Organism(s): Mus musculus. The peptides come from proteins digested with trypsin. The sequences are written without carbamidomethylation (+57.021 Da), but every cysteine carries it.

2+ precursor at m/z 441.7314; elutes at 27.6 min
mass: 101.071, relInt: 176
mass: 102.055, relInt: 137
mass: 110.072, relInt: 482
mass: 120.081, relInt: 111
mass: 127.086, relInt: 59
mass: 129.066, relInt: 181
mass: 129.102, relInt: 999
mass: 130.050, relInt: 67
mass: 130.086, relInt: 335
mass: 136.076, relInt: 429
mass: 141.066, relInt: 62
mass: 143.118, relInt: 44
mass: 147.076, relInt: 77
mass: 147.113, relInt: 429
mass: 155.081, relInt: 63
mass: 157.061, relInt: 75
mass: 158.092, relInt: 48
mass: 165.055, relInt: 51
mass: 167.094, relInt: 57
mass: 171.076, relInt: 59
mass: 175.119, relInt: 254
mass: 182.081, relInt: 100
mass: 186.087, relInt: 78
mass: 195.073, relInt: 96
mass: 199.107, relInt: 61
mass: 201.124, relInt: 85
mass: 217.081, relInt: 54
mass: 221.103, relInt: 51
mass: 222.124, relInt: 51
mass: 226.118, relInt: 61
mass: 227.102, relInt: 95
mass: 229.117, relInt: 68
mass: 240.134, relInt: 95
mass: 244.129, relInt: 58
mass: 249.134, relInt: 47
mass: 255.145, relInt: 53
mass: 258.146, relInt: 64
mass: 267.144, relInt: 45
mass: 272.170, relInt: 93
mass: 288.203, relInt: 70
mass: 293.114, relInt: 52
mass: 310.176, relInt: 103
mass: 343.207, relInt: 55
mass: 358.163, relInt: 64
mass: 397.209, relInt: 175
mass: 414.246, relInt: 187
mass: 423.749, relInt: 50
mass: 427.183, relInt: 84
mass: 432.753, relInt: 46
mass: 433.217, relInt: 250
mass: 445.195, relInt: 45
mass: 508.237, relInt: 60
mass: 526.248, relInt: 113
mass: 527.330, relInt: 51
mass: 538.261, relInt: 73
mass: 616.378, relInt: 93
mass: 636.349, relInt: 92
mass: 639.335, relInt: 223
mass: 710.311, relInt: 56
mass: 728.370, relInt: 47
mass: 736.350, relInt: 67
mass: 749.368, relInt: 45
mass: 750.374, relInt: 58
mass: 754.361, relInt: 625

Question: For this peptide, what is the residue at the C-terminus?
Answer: Lysine [K].

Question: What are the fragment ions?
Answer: 102.06 (immonium E) | 129.10 (y1-H2O) | 130.09 (y1-NH3) | 136.08 (immonium Y) | 147.11 (y1) | 226.12 (b2-H2O) | 227.10 (b2-NH3) | 244.13 (b2) | 310.18 (y2) | 358.16 (internal DIE) | 397.21 (y3) | 433.22 (parent-NH3²⁺) | 445.20 (internal DIES) | 508.24 (y4-H2O) | 526.25 (y4) | 639.34 (y5) | 736.35 (b6) | 754.36 (y6)

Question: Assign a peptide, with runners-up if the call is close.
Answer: KDIESYK [near certain]

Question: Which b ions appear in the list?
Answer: b2 and b6.

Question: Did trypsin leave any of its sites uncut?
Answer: 1, namely after K1.

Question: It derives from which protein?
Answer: Golgi SNAP receptor complex member 1 (Gosr1, O88630), residues 144 to 150.

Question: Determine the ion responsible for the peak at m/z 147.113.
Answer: That's y1 at m/z 147.113, in other words the last residue (K), charge 1+.